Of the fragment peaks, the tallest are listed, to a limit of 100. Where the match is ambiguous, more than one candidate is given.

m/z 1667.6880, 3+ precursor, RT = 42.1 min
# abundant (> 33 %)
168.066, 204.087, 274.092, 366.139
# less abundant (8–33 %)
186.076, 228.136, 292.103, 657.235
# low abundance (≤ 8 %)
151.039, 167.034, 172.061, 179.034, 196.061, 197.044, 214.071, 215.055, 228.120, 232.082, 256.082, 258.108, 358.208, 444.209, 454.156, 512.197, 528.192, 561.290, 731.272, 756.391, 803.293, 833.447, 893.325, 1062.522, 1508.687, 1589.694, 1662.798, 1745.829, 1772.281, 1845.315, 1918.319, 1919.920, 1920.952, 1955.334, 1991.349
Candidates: no reliable match
Observed mass: 5000.042 Da

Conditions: Sample conditions: material: serum. Proteolysis: trypsin. Fragmented using HCD.